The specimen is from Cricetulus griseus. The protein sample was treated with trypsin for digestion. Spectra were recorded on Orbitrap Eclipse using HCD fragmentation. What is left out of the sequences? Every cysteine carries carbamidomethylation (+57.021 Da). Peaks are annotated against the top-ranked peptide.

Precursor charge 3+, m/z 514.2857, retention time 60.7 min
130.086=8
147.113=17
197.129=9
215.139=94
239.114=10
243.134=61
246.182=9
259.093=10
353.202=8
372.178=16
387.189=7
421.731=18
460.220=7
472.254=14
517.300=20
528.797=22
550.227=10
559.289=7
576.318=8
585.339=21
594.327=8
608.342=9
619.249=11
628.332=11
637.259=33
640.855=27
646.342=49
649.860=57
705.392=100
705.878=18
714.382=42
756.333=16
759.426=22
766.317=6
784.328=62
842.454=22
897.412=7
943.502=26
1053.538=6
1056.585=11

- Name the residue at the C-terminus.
  Lysine (K)

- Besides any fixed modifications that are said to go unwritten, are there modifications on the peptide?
  No, none.

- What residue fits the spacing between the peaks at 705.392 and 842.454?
  Gap: 137.062 | Match: histidine (H) | Residue mass: 137.059

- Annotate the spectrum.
  705.392 = y6, 215.139 = a2, 243.134 = b2, 649.860 = y11 2+, 714.382 = y12 2+, 640.855 = y11-H2O 2+, 943.502 = y8, 528.797 = y9 2+, 842.454 = y7, 585.339 = y10 2+, 421.731 = y7 2+, 147.113 = y1, 372.178 = b3, 472.254 = y8 2+, 1056.585 = y9, 259.093 = internal EE, 239.114 = internal TH, 246.182 = y2, 608.342 = y5, 130.086 = y1-NH3, 353.202 = y6 2+, 460.220 = internal PSFQ, 559.289 = internal PSFQV

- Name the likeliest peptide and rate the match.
  LEELLTHPSFQVK
Estimated confidence: 99%
Probably co-isolated: DRYDSFIELQEK [z=3] - 517.300 = y4, 550.227 = b4, 637.259 = b5, 646.342 = y5, 759.426 = y6, 784.328 = b6, 897.412 = b7